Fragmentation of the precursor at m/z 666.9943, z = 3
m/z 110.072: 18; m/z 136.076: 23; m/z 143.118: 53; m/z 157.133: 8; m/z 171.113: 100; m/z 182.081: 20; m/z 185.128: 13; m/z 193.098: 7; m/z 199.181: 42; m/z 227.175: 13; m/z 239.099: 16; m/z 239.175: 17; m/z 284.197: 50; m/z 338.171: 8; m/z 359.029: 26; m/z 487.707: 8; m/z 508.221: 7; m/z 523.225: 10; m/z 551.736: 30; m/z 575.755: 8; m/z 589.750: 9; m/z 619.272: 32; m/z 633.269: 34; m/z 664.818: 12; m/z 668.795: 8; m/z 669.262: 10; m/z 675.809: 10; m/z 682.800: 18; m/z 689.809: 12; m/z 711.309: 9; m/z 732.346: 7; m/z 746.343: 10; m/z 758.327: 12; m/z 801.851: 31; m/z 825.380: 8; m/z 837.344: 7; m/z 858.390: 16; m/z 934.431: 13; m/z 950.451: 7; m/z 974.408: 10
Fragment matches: y1 (182.081), y2 (239.099), y3 (338.171), y9 (934.431), y16(2+) (758.327), y17(2+) (801.851), y18(2+) (858.390), y20(2+) (950.451), b2 (171.113), b3 (284.197), a2 (143.118), int AL-CO (157.133), int AL (185.128), int LI-CO (199.181), int LI (227.175), Imm-H (110.072), Imm-Y (136.076)
ID: VALISGGGSGHEPAHAGYVGY, strong, 90%
Elemental formula: C89H131N25O28
Calculated monoisotopic mass: 1997.9595 Da
Share of listed intensity explained: 59%
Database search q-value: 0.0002
Precursor neutral mass: 1997.961 Da
Peptide ends: one end was not made by the enzyme
Order taken from the database: G6-E12, P13-Y18

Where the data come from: Digest: trypsin. Note that the data were acquired on Q Exactive HF with HCD fragmentation.